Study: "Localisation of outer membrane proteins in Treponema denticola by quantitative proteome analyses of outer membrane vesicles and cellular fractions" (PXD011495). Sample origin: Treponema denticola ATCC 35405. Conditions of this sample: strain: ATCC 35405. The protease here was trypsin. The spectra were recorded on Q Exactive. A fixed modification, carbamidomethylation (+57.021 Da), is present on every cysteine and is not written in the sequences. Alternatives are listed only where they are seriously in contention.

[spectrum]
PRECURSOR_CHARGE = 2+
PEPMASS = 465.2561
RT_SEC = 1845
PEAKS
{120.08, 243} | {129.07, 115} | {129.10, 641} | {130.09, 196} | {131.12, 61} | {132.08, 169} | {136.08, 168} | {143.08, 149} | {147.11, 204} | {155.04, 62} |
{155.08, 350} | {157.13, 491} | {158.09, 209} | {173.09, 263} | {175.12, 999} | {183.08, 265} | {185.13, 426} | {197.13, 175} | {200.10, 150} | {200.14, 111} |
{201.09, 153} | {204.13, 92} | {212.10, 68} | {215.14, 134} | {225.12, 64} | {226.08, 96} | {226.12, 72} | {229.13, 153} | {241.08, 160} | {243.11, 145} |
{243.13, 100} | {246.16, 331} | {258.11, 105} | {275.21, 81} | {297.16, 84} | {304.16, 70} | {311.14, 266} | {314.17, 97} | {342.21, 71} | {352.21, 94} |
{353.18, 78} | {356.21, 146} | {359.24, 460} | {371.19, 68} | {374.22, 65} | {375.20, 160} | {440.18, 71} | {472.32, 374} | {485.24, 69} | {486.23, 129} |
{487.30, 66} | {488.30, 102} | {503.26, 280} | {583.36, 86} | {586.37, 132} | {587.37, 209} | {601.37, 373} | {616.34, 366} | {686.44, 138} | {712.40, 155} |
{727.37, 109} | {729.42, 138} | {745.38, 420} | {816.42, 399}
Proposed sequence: LAEIQAER
Match probability: 0.99
Lower-ranked matches: none in contention
Calculated mass: 928.4978 Da
Error: -0.2 ppm
Matched intensity: 34%
Bond coverage: 6 of 7
From protein: HD domain protein (TDE_2279, Q73KD9)
Organism: Treponema denticola
Observed mass: 928.498 Da
Fragment ions: 157.13 = a2, 158.09 = y1-NH3, 175.12 = y1, 185.13 = b2, 314.17 = b3, 353.18 = int. EIQ-H2O, 371.19 = int. EIQ, 375.20 = y3, 485.24 = y4-H2O, 486.23 = y4-NH3, 503.26 = y4, 616.34 = y5, 727.37 = y6-H2O, 745.38 = y6, 816.42 = y7
Likely also present: EAQEIIAR (2+, m/z 465.26): 201.09 = b2, 246.16 = y2, 359.24 = y3, 472.32 = y4, 601.37 = y5, 729.42 = y6